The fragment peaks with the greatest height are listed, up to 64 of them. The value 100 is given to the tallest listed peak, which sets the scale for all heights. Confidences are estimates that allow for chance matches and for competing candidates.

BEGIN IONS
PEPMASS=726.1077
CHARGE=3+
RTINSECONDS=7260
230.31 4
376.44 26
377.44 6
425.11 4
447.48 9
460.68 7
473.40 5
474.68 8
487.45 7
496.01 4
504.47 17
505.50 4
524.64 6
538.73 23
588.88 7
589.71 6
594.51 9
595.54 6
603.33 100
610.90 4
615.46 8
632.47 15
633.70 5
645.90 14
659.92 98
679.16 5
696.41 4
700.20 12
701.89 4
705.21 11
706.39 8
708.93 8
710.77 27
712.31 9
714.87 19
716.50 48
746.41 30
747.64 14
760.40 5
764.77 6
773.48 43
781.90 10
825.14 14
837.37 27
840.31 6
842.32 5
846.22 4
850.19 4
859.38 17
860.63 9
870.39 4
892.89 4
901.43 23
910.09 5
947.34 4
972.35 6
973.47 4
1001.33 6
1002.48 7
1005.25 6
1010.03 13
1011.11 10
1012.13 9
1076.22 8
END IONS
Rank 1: [TMT6plex]-K[TMT6plex]FGGVQELLNQQK[TMT6plex] [almost certain]
Monoisotopic mass: 2175.2984 Da
Precursor error: +1.3 ppm
Explained intensity: 35%
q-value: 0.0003
Organism: Homo sapiens
Peak annotations:
* 603.33 = b7 2+
* 746.41 = y4
* 837.37 = b11 2+
* 376.44 = y1
* 538.73 = b6 2+
* 901.43 = b12 2+
* 859.38 = y5
* 504.47 = y2
* 632.47 = y3
* 474.68 = b5 2+
* 377.44 = y1 M+1
* 505.50 = y2 M+1

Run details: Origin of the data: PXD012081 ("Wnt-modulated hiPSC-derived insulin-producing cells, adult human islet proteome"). Derived from Homo sapiens. Conditions of this sample: run type: fraction series; material: hiPSC-derived pancreatic endocrine cells and adult pancreatic islets (mixed in TMT pool); extract: basic pH reversed-phase peptide fraction. The digest was prepared with trypsin. Acquisition: CID on Orbitrap Fusion. Fragment tolerance: 0.5 m/z.